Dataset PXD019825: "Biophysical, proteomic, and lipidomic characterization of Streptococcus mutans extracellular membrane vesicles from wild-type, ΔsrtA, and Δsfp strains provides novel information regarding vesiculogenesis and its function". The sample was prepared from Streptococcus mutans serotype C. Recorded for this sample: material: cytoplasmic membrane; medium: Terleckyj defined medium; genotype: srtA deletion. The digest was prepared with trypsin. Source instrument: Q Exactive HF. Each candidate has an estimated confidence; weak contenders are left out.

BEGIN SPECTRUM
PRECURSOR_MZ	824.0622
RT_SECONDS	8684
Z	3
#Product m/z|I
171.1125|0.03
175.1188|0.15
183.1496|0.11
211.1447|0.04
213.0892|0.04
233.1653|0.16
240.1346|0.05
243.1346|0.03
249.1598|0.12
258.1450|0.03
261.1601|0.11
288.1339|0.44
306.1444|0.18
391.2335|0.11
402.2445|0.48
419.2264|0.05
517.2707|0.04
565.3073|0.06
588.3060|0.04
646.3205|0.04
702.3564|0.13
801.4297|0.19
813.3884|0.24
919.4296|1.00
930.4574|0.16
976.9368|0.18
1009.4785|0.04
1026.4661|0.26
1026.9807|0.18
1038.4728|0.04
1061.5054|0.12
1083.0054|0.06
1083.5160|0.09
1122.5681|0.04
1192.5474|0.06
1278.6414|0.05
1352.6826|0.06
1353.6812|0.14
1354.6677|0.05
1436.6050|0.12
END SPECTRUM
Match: GTFIVDPDGIIQMMEVNADGIGR, carrying a sodium ion in place of a proton (+21.982 Da) at an undetermined site
Conf.: 0.90
Other contenders: none
Protein: Alkyl hydroperoxide reductase C (ahpC, O66265)
Precursor neutral mass: 2469.165 Da
Peak labels: y1 at 175.1188, y4 at 402.2445, y5 at 517.2707, y6 at 588.3060, y7 at 702.3564, y8 at 801.4297, y9 at 930.4574, y10 at 1061.5054, y11 at 1192.5474, y17++ at 919.4296, y18++ at 976.9368, y19++ at 1026.4661, y20++ at 1083.0054, b3 at 306.1444, b4 at 419.2264, b12 at 1278.6414, b3-H2O at 288.1339, a4 at 391.2335, GI internal at 171.1125, FI-CO internal at 233.1653, FI internal at 261.1601, y20++ iso1 at 1083.5160